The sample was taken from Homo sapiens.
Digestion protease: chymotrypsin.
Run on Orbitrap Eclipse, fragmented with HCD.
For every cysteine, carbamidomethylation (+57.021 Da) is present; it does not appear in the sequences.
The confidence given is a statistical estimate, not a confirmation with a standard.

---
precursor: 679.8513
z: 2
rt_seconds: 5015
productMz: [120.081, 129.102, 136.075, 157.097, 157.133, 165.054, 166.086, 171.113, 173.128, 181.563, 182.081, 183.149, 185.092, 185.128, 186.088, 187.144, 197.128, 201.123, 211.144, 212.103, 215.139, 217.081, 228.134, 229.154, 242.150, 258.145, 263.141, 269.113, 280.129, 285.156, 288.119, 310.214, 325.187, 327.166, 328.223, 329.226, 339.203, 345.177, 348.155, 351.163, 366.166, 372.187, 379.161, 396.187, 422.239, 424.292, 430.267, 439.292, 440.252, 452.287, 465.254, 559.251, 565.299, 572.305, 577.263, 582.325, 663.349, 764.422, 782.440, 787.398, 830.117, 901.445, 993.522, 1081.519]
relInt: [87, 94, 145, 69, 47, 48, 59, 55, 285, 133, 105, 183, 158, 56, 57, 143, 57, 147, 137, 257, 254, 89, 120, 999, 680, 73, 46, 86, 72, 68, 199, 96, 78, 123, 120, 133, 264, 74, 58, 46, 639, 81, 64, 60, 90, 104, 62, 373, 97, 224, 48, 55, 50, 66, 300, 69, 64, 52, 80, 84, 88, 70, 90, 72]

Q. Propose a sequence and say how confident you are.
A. SISGLNPLPNPSY
Confidence: confident
Other possibilities: n/a

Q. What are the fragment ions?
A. 182.08 y1, 269.11 y2, 366.17 y3, 577.26 y5, 787.40 y7, 901.45 y8, 201.12 b2, 345.18 b4, 572.31 b6, 782.44 b8, 348.16 y3-H2O, 559.25 y5-H2O, 327.17 b4-H2O, 440.25 b5-H2O, 173.13 a2, 258.15 internal ISG, 285.16 internal GLN, 325.19 internal LNP, 372.19 internal SGLN, 396.19 internal PNPS, 422.24 internal NPLP, 136.08 imm(Y)

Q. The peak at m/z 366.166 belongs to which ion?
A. m/z 366.166 = y3; the last 3 residues (PSY), charge 1+.